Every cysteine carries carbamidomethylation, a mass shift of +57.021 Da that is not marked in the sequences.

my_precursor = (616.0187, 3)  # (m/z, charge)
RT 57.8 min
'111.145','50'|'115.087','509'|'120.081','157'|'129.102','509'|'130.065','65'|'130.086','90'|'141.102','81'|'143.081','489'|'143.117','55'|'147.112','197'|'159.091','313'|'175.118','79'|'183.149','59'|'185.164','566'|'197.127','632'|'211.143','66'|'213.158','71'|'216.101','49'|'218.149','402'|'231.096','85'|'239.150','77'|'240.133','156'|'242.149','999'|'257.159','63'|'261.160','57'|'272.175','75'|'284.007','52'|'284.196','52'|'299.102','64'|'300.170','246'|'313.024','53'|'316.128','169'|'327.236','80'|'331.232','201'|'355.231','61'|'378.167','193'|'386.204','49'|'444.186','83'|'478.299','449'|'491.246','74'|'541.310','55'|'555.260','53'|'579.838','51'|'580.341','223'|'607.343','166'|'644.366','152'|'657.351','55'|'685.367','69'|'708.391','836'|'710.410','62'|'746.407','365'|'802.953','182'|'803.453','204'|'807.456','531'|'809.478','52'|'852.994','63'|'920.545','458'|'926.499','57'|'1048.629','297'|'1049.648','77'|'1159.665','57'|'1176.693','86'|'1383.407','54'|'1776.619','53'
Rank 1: KSRDDVPKLVTEFLAK
Probability correct: 99%
Competing matches: none
Modified residues: none | Elemental formula: C83H140N22O25 | Matched intensity: 38% | Neutral mass: 1845.034 Da | Order taken from the database: K1-P7
Annotated peaks:
'111.145','50' none|'115.087','509' none|'120.081','157' F immonium|'129.102','509' y1-H2O|'130.065','65' none|'130.086','90' y1-NH3|'141.102','81' none|'143.081','489' none|'143.117','55' none|'147.112','197' y1|'159.091','313' none|'175.118','79' none|'183.149','59' none|'185.164','566' none|'197.127','632' none|'211.143','66' none|'213.158','71' none|'216.101','49' none|'218.149','402' y2|'231.096','85' none|'239.150','77' none|'240.133','156' none|'242.149','999' none|'257.159','63' none|'261.160','57' none|'272.175','75' none|'284.007','52' none|'284.196','52' none|'299.102','64' none|'300.170','246' none|'313.024','53' none|'316.128','169' none|'327.236','80' none|'331.232','201' y3|'355.231','61' none|'378.167','193' TEF internal|'386.204','49' none|'444.186','83' none|'478.299','449' y4|'491.246','74' TEFL internal|'541.310','55' none|'555.260','53' none|'579.838','51' none|'580.341','223' none|'607.343','166' y5|'644.366','152' none|'657.351','55' none|'685.367','69' none|'708.391','836' y6|'710.410','62' none|'746.407','365' none|'802.953','182' none|'803.453','204' none|'807.456','531' y7|'809.478','52' none|'852.994','63' none|'920.545','458' y8|'926.499','57' b8|'1048.629','297' y9|'1049.648','77' none|'1159.665','57' none|'1176.693','86' none|'1383.407','54' none|'1776.619','53' none

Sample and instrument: The biological source of the sample is Homo sapiens. Method used for fragmentation: HCD.